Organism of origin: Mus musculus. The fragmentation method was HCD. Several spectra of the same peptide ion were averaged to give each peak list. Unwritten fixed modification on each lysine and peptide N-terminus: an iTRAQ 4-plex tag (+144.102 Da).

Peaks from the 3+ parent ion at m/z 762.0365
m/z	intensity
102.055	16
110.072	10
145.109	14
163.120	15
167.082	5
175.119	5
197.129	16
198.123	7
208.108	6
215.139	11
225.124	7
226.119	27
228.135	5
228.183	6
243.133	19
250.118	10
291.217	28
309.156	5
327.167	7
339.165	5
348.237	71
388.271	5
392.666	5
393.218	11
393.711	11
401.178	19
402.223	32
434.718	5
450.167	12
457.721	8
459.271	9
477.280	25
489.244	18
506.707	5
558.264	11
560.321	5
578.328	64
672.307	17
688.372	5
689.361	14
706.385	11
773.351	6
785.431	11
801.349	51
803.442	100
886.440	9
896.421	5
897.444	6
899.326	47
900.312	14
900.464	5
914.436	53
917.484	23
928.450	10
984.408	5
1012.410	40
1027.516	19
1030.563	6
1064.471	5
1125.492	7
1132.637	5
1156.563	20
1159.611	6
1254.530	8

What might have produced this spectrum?
DTQS(ph)NELIEINPQTEGK [98%]

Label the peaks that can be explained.
102.055 is imm. E, 145.109 is intact tag, 198.123 is int PQ-28, 215.139 is int EL-28, 225.124 is int EL-18, 226.119 is int PQ, 228.135 is int IN, 243.133 is int EL, 291.217 is y1, 309.156 is int PQT-18, 327.167 is int PQT, 348.237 is y2, 393.218 is y6-18^2, 393.711 is y6-17^2, 402.223 is y6^2, 459.271 is y3-18, 477.280 is y3, 489.244 is b3, 558.264 is b4-98, 560.321 is y4-18, 578.328 is y4, 672.307 is b5-98, 688.372 is y5-18, 689.361 is y5-17, 706.385 is y5, 785.431 is y6-18, 801.349 is b6-98, 803.442 is y6, 899.326 is b6, 900.464 is y7-17, 914.436 is b7-98, 917.484 is y7, 984.408 is a7, 1012.410 is b7, 1027.516 is b8-98, 1030.563 is y8, 1125.492 is b8, 1156.563 is b9-98, 1159.611 is y9, 1254.530 is b9

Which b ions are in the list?
b3, b6, b7, b8 and b9.